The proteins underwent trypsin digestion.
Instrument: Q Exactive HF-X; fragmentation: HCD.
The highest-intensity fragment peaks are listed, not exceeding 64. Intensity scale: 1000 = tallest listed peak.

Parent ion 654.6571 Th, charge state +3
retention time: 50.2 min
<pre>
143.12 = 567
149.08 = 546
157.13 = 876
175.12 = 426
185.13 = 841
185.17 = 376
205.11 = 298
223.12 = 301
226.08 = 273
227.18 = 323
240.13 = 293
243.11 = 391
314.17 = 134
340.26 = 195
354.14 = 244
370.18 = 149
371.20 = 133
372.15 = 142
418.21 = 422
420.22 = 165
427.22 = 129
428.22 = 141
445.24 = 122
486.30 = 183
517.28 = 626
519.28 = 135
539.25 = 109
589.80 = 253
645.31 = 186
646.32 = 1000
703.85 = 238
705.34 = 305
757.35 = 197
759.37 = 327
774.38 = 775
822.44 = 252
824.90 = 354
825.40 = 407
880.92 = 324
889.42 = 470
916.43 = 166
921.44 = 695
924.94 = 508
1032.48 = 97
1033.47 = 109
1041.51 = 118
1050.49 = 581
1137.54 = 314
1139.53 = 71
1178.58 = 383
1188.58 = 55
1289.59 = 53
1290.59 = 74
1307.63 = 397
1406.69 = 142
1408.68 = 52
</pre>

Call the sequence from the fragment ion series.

Precursor neutral mass is 1960.949 Da (m/z 654.6571, charge state 3+).

y series read C-terminus first; origin at water plus a proton (19.018):
y1 175.12: +156.10 = R
y3 418.21: +243.09 = a gap that may be D + Q, or E + N, or G + W (this step gives no order)
y4 517.28: +99.07 = V
y5 646.32: +129.04 = E
y6 774.38: +128.06 = Q
y7 921.44: +147.06 = F
y8 1050.49: +129.05 = E
y9 1178.58: +128.09 = K
y10 1307.63: +129.05 = E
y11 1406.69: +99.06 = V
What is left from the last y ion to MH+: 555.27 = a gap, not read here

b series from the N-terminal end, starting value H+ (1.007):
b2 185.13: +184.12 = a gap that may be A + L/I (this step gives no order)
b3 314.17: +129.04 = E
b4 428.22: +114.05 = N

Given the precursor mass, the b ion at 428.22 and the y ion at 1406.69 break bonds that are 128.05 apart: Q

So far the sequence reads {184.12}ENQVEKEFQEV{243.09}R, with masses in place of the unread parts.

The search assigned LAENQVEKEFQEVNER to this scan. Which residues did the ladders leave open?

184.12 = LA (calculated 184.121)
243.09 = NE (calculated 243.086)
Peptide mass: 1960.949 Da (calculated).

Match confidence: almost certain
Explained peaks:
| m/z | ion |
|---|---|
| 157.13 | a(2) |
| 175.12 | y(1) |
| 185.13 | b(2) |
| 243.11 | NQ internal |
| 314.17 | b(3) |
| 354.14 | ENQ-H2O internal |
| 372.15 | ENQ internal |
| 418.21 | y(3) |
| 428.22 | b(4) |
| 517.28 | y(4) |
| 539.25 | b(5)-NH3 |
| 589.80 | y(9) 2+ |
| 645.31 | y(10)-H2O 2+ |
| 646.32 | y(5) |
| 703.85 | y(11) 2+ |
| 757.35 | y(6)-NH3 |
| 759.37 | y(12)-NH3 2+ |
| 774.38 | y(6) |
| 824.90 | y(13) 2+ |
| 880.92 | y(14)-NH3 2+ |
| 889.42 | y(14) 2+ |
| 916.43 | y(15)-NH3 2+ |
| 921.44 | y(7) |
| 924.94 | y(15) 2+ |
| 1032.48 | y(8)-H2O |
| 1033.47 | y(8)-NH3 |
| 1050.49 | y(8) |
| 1178.58 | y(9) |
| 1290.59 | y(10)-NH3 |
| 1307.63 | y(10) |
| 1406.69 | y(11) |